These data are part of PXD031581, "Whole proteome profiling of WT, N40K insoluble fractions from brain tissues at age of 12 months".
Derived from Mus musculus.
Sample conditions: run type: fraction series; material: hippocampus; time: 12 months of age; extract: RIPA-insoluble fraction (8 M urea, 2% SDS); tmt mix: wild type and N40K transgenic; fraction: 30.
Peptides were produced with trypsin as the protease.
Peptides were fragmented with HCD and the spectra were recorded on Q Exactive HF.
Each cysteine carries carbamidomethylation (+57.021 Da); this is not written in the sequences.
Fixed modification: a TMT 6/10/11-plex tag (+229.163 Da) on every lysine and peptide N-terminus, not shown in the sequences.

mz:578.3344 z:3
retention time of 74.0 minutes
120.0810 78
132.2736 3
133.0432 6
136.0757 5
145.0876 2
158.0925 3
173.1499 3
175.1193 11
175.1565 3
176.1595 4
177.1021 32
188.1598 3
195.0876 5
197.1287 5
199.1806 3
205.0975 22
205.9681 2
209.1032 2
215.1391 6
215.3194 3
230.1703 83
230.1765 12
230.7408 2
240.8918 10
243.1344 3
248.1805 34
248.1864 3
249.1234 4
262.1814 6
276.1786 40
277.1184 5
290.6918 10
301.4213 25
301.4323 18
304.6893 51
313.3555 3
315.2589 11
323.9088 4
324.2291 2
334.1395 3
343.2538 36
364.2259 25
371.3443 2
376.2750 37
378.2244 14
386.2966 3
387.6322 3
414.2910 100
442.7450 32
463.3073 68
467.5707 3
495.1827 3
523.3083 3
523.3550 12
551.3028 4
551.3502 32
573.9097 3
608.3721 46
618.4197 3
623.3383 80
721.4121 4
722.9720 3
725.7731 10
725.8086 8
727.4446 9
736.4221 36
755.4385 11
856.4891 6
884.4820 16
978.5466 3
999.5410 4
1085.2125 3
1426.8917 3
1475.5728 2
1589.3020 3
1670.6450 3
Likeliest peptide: LAHGFEILCSK
How sure: 0.99
Modifications: only the fixed ones; Error: +3.8 ppm; Cleavages seen: 10 of 10; Taxon: Mus musculus; Residues whose order the peaks leave open: none
Interpreted peaks: 120.0810: Imm-F | 133.0432: Imm-C(cam) | 177.1021: int. GF-CO | 195.0876: int. HG | 205.0975: int. GF | 209.1032: int. AH | 215.1391: int. EI-CO | 230.1703: cleaved tag | 243.1344: int. EI | 249.1234: int. FE-CO | 276.1786: b3(2+) | 277.1184: int. FE | 304.6893: b4(2+) | 315.2589: a1 | 334.1395: int. GFE | 343.2538: b1 | 376.2750: y1 | 378.2244: b5(2+) | 386.2966: a2 | 414.2910: b2 | 442.7450: b6(2+) | 463.3073: y2 | 523.3550: a3 | 551.3502: b3 | 608.3721: b4 | 623.3383: y3 | 727.4446: a5 | 736.4221: y4 | 755.4385: b5 | 856.4891: a6 | 884.4820: b6 | 978.5466: y6